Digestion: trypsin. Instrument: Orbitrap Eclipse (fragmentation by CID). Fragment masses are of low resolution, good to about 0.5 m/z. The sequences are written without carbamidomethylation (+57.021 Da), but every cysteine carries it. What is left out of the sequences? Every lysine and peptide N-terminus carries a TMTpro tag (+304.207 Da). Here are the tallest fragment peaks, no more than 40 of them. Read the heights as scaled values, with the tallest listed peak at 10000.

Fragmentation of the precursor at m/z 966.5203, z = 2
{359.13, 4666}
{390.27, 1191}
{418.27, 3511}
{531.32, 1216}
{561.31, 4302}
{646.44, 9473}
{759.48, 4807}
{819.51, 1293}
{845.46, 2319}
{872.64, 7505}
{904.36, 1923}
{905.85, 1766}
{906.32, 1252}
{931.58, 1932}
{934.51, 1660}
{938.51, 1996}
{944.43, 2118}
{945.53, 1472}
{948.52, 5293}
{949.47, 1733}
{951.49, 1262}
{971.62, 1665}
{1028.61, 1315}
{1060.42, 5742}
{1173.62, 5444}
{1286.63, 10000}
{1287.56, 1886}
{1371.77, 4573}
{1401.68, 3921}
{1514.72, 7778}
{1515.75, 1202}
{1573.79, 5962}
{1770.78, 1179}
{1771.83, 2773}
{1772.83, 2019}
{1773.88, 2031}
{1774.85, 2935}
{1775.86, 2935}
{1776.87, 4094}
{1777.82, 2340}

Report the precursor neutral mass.
Neutral mass: 1931.026 Da; formula: (m/z − 1.00728) × 2.

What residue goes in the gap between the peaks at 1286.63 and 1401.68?
The gap comes to 115.05. The residue that fits is aspartate (D), residue mass 115.03.

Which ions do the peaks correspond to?
y(3)+	359.13
y(5)+	561.31
y(9)+	904.36
y(11)+	1060.42
y(12)+	1173.62
y(13)+	1286.63
y(14)+	1401.68
y(15)+	1514.72
b(1)+	418.27
b(2)+	531.32
b(3)+	646.44
b(4)+	759.48
b(5)+	872.64
b(6)+	971.62
b(7)+	1028.61
b(11)+	1371.77
b(13)+	1573.79
y(10)-NH3+	944.43
a(1)+	390.27
y(10)-NH3+ isotope	945.53
y(13)+ isotope	1287.56
y(15)+ isotope	1515.75

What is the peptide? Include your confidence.
ILDIIVGGGNDSDSPR
Conf.: 0.99
Close rivals: n/a